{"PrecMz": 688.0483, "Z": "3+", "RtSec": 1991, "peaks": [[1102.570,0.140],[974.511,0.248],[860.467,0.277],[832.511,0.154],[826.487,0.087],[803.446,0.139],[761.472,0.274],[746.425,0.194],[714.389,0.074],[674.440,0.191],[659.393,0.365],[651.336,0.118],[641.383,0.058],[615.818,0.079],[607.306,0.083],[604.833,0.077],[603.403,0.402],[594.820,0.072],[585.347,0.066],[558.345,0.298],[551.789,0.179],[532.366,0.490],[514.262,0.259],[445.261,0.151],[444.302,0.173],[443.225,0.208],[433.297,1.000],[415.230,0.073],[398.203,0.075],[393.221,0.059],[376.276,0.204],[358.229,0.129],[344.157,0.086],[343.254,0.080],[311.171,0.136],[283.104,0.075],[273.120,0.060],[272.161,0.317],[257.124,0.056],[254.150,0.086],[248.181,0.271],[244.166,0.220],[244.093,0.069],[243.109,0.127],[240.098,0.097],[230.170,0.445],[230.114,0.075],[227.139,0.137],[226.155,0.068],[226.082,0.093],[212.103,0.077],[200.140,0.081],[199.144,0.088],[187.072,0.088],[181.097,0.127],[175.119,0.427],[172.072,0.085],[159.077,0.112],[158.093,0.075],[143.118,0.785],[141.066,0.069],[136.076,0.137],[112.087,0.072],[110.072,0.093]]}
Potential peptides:
#1 (tmt)-QSLTSGGNQQASAAVGK(tmt), probability 0.99
Molecular formula: C80[13C]8H150N24[15N]2O30
Calculated mass: 2061.1220 Da
Share of listed intensity explained: 51%
Backbone bonds with an ion: 16 of 16
Protein: Large ribosomal subunit protein uL18 (rplR, Q31L22)
Stretches of unproven order: none
Peak identities: 433.297 -> y2, 532.366 -> y3, 230.170 -> intact tag, 603.403 -> y4, 659.393 -> b4, 558.345 -> b3, 860.467 -> b7, 761.472 -> y6, 974.511 -> b8, 376.276 -> y1, 746.425 -> b5, 674.440 -> y5, 832.511 -> y7, 445.261 -> b2, 1102.570 -> b9, 803.446 -> b6, 358.229 -> b1, 243.109 -> int(NQ), 159.077 -> int(AS), 172.072 -> int(GN), 212.103 -> int(ASA-H2O), 230.114 -> int(ASA), 141.066 -> int(AS-H2O), 641.383 -> b4-H2O, 257.124 -> int(QQ)

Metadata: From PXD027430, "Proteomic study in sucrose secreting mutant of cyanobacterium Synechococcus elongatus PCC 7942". Origin (species): Synechococcus elongatus PCC 7942 = FACHB-805. Sample details: strain: PCC 7942. Enzyme: trypsin. MS used: Q Exactive HF.